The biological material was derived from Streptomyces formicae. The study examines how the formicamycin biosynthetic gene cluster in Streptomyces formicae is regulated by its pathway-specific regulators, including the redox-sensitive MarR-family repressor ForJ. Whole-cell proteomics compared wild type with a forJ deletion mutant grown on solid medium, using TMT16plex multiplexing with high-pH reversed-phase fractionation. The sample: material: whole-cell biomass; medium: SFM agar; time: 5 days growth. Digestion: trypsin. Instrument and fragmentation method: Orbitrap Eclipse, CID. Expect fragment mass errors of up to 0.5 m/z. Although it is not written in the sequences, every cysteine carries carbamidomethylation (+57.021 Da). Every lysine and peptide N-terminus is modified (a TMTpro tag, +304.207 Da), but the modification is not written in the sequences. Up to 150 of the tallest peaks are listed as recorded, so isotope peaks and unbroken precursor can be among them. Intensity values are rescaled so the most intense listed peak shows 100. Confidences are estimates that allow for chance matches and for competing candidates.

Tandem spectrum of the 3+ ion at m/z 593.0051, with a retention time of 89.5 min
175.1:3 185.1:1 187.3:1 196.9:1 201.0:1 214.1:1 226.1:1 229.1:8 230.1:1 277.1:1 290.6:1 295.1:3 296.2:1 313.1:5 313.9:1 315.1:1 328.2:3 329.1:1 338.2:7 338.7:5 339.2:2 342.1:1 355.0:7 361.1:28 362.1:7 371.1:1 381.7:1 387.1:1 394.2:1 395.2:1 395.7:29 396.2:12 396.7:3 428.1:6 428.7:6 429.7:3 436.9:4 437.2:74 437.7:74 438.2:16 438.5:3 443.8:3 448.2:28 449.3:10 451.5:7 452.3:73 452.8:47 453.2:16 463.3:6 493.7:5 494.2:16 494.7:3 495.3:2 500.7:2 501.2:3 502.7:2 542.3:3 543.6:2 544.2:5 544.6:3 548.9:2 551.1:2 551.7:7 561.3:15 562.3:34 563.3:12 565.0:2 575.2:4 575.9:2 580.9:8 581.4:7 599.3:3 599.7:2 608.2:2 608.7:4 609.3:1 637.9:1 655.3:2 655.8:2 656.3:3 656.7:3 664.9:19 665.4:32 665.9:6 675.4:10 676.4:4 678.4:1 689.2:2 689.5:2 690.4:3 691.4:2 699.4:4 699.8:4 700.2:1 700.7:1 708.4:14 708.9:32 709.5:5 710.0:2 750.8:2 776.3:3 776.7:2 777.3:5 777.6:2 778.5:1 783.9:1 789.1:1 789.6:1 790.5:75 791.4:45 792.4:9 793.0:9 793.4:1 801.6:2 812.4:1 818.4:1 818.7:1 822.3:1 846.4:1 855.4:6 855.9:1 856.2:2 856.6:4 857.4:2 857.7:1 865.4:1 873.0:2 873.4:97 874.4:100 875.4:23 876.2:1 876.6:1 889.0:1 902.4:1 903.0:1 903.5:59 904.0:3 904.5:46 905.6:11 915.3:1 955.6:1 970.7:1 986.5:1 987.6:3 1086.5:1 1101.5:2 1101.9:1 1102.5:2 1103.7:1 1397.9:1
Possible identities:
#1 SAVLDLPSQLSWR isolated at M+1: highly likely
#2 RTDLIGM[+15.9949]IVPDAR: less likely
PTMs: only the fixed ones; Elemental formula: C74[13C]7H131N19[15N]2O23; Theoretical neutral mass: 1774.9902 Da
Peak identities under the best match:
175.1,y1
361.1,y2
448.2,y3
561.3,y4
873.4,y7
437.2,y7++
494.2,y8++
1101.5,y9
463.3,b2
562.3,b3
675.4,b4
790.5,b5
395.7,b5++
903.5,b6
452.3,b6++
665.4,b10++
708.4,b11++
855.4,y7-H2O
655.8,b10-H2O++
699.4,b11-H2O++
362.1,y2 isotope
449.3,y3 isotope
563.3,b3 isotope
676.4,b4 isotope
791.4,b5 isotope